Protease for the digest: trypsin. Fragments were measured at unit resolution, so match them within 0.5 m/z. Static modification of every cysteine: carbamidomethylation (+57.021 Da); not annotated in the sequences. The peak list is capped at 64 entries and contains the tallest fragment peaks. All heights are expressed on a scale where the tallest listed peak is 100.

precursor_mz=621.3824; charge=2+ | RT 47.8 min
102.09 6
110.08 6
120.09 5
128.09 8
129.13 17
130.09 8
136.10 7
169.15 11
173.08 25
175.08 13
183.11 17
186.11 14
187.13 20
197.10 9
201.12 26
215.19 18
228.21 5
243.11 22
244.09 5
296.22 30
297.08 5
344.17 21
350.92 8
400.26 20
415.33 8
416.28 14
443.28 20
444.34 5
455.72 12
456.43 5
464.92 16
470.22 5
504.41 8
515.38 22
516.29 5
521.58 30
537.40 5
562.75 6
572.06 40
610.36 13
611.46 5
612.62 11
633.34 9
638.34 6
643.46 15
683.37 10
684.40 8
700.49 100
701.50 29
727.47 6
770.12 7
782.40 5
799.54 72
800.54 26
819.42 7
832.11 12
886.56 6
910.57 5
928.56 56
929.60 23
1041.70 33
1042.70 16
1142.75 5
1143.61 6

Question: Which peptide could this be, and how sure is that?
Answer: VTLEVGKVIQR
Probability correct: 0.99
Competing matches: none close

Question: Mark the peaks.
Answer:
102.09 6 none
110.08 6 none
120.09 5 none
128.09 8 none
129.13 17 none
130.09 8 none
136.10 7 none
169.15 11 none
173.08 25 a2
175.08 13 y1
183.11 17 b2-18
186.11 14 none
187.13 20 none
197.10 9 none
201.12 26 b2
215.19 18 none
228.21 5 none
243.11 22 none
244.09 5 none
296.22 30 b3-18
297.08 5 none
344.17 21 none
350.92 8 y6^2
400.26 20 y7^2
415.33 8 a4
416.28 14 y3
443.28 20 b4
444.34 5 b4 iso1
455.72 12 none
456.43 5 none
464.92 16 y8^2
470.22 5 none
504.41 8 none
515.38 22 y4
516.29 5 y4 iso1
521.58 30 y9^2
537.40 5 none
562.75 6 none
572.06 40 y10^2
610.36 13 none
611.46 5 none
612.62 11 parent-18^2
633.34 9 none
638.34 6 none
643.46 15 y5
683.37 10 y6-17
684.40 8 none
700.49 100 y6
701.50 29 y6 iso1
727.47 6 b7
770.12 7 none
782.40 5 none
799.54 72 y7
800.54 26 y7 iso1
819.42 7 none
832.11 12 none
886.56 6 none
910.57 5 y8-18
928.56 56 y8
929.60 23 y8 iso1
1041.70 33 y9
1042.70 16 y9 iso1
1142.75 5 y10
1143.61 6 none

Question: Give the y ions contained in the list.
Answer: y1, y3, y4, y5, y6, y7, y8, y9 and y10.

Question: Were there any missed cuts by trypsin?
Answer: Missed sites: 1, after K7.

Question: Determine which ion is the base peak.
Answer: What appears at m/z 700.49 is y6, namely the last 6 residues (GKVIQR), charge 1+.